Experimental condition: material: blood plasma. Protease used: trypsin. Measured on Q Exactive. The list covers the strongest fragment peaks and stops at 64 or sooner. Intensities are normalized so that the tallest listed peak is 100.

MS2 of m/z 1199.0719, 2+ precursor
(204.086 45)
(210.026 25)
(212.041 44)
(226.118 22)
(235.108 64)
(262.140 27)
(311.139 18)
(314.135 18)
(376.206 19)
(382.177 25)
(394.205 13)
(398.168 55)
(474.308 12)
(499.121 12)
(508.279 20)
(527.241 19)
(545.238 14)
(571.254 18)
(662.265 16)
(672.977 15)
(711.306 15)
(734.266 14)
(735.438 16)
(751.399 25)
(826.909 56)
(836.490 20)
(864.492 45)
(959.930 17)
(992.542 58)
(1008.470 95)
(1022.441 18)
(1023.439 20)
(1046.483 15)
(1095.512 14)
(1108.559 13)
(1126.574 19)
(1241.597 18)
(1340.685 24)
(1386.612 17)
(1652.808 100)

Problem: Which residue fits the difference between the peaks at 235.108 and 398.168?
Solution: For a gap of 163.060, the match is tyrosine (Y), with residue mass 163.063.

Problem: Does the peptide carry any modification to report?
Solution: None.

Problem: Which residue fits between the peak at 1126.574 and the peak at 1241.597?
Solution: Gap 115.023: aspartate (D), residue mass 115.027.

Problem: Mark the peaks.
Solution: 262.14 [y2+]; 508.28 [y4+]; 735.44 [y6+]; 1126.57 [y9+]; 1241.60 [y10+]; 1340.69 [y11+]; 1652.81 [y14+]; 826.91 [y14++]; 235.11 [b2+]; 398.17 [b3+]; 545.24 [b4+]; 1108.56 [y9-H2O+]; 382.18 [internal-YFA]; 474.31 [internal-KVFV]; 527.24 [internal-PQSVD]

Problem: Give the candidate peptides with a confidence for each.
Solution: AYYFAEPQSVDFEDKVFVDK
Confidence in the match: 0.99

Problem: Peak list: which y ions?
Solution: y2, y4, y6, y9, y10, y11 and y14.